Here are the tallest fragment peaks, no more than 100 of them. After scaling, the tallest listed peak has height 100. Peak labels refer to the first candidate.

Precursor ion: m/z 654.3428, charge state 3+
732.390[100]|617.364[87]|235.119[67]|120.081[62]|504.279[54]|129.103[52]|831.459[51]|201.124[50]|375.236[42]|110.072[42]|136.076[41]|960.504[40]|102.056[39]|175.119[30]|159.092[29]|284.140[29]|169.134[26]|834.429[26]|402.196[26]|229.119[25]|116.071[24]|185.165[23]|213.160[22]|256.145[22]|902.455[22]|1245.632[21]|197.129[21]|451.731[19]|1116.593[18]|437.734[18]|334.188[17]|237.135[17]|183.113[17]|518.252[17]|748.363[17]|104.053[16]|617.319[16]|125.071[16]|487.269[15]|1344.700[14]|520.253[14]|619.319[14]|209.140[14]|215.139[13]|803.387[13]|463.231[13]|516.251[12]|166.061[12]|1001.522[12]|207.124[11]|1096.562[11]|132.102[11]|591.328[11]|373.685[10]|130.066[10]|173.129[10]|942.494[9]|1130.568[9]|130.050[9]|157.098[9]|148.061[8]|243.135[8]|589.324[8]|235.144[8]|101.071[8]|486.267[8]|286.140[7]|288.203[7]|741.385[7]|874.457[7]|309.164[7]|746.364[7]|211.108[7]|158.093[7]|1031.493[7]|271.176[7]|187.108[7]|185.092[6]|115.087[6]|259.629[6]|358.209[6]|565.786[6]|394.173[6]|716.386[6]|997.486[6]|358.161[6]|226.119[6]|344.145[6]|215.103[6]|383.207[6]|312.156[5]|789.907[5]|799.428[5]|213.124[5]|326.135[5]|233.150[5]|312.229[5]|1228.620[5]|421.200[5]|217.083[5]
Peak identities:
175.12 y1 +R
288.20 y2 +I
375.24 y3 +S
504.28 y4 +E
617.36 y5 +L
732.39 y6 +D
831.46 y7 +V
960.50 y8 +E
1116.59 y10 +GV
1245.63 y11 +E
1344.70 y12 +V
741.39 y13++ +H
789.91 y14++ +P
197.13 b2 +VP
383.21 b3 +W
617.32 b5 +PH
309.16 b5++
716.39 b6 +V
902.46 b8 +EG
451.73 b8++
1001.52 b9 +V
1130.57 b10 +E
565.79 b10++
158.09 y1-NH3
271.18 y2-NH3
358.21 y3-NH3
486.27 y4-H2O
942.49 y8-H2O
169.13 a2
589.32 a5
874.46 a8
129.10 GV-CO internal
157.10 GV internal
173.13 SI-CO internal
183.11 SI-H2O internal
187.11 VD-CO internal
201.12 SI internal
207.12 PH-CO internal
209.14 HV-CO internal
211.11 VE-H2O internal
215.10 VD internal
215.14 LE-CO internal
217.08 ES internal
229.12 VE internal
235.12 PH internal
237.14 HV internal
243.14 LE internal
256.15 PW-CO internal
284.14 PW internal
286.14 VEG internal
326.14 EVD-H2O internal
334.19 PHV internal
344.15 EVD internal
358.16 DLE internal
421.20 WPH internal
463.23 PHVE internal
518.25 PWPH internal
520.25 PHVEG internal
619.32 PHVEGV internal
746.36 PWPHVE internal
102.06 imm. E
110.07 imm. H
159.09 imm. W
Likeliest peptide: VPWPHVEGVEVDLESIR (99%)
Chemical formula: C89H137N23O27; Precursor mass error: +0.6 ppm; Explained intensity: 72%; Backbone bonds with an ion: 15 of 16; Organism: Homo sapiens

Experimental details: This sample is of Homo sapiens origin. Sample conditions: strain: EBV-transformed B-lymphoblastoid cell line; material: cells; medium: RPMI with 10% fetal calf serum; extract: HLA-DQ bound peptides, anti-DQ affinity purification and acid elution; method: nano-LC C18, Q Exactive data-dependent acquisition, positive mode. The method of fragmentation was HCD.